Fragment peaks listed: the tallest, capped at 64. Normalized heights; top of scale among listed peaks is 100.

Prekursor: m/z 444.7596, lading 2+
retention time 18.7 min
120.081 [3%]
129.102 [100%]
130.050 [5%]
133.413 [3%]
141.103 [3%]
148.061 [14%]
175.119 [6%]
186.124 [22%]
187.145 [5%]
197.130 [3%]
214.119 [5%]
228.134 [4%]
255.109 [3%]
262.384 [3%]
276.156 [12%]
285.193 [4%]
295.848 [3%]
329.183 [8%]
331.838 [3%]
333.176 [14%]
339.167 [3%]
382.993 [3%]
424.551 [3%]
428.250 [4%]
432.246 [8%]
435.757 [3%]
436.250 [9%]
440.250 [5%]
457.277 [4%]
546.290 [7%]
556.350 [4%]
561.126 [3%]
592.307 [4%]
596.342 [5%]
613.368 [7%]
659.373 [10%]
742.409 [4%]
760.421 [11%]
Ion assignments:
- y1-H2O, 130.050
- y1, 148.061
- y2, 276.156
- internal VGK, 285.193
- internal TLN, 329.183
- y3, 333.176
- internal TLNV, 428.250
- y4, 432.246
- parent-H2O++, 435.757
- parent-NH3++, 436.250
- b4-NH3, 440.250
- b4, 457.277
- y5, 546.290
- b5, 556.350
- b6-NH3, 596.342
- b6, 613.368
- y6, 659.373
- y7-H2O, 742.409
- y7, 760.421
Interpretation: KTLNVGKE
Confidence: 0.99
Modifications: none
Elemental formula: C38H69N11O13
Calculated mass: 887.5076 Da
Error: -3.4 ppm
Matched intensity: 44%
Backbone bonds with an ion: 7 of 7
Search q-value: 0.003
Cleavage: one end was not made by the enzyme

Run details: The protease used was Asp-N. Precursors were fragmented using HCD; instrument: Orbitrap Exploris 480.